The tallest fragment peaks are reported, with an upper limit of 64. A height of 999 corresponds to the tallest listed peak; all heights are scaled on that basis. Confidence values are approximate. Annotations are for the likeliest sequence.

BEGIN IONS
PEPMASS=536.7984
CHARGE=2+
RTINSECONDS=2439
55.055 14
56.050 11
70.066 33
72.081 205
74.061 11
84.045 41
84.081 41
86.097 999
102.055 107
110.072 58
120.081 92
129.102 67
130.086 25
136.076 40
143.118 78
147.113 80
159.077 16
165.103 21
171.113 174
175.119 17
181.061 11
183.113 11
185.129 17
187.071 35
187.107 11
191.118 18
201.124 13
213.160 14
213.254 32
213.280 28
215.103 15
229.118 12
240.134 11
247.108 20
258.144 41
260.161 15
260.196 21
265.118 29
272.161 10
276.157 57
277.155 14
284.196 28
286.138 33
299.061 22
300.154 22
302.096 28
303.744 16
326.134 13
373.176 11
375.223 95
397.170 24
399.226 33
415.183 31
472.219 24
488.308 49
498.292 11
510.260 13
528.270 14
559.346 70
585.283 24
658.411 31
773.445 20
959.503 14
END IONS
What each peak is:
  147.113 y(1)
  276.157 y(2)
  375.223 y(3)
  488.308 y(4)
  559.346 y(5)
  658.411 y(6)
  773.445 y(7)
  959.503 y(9)
  171.113 b(2)
  300.154 b(3)
  415.183 b(4)
  585.283 b(6)
  129.102 y(1)-H2O
  130.086 y(1)-NH3
  258.144 y(2)-H2O
  397.170 b(4)-H2O
  143.118 a(2)
  272.161 a(3)
  159.077 GE-CO internal
  185.129 AL internal
  187.071 GE internal
  187.107 DV-CO internal
  201.124 VE-CO internal
  213.160 LV internal
  215.103 DV internal
  229.118 VE internal
  284.196 VAL internal
  286.138 DVA internal
  302.096 GED internal
  399.226 DVAL internal
  72.081 imm(V)
  84.045 imm(E-H2O)
  84.081 imm(K-NH3)
  86.097 imm(L/I)
  102.055 imm(E)
Top candidate: LGEDVALVEK, probability 99%
Formula: C47H81N11O17
Monoisotopic mass: 1071.5812 Da
Bonds covered: 9 of 9
Source protein: Ribulose-phosphate 3-epimerase (rpe, A0ABN9YM88)
Protein positions: 17-26
Precursor neutral mass: 1071.582 Da

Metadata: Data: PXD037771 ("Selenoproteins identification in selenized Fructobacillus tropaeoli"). Organism(s): Fructobacillus tropaeoli. Recorded for this sample: strain: CRL 2034; material: cell-free extract; medium: MRSf; time: 24 h growth; extract: size-exclusion chromatography selenium peak fraction, trypsin digest. Proteolysis: trypsin. MS2 spectra: HCD, acquired on Q Exactive HF.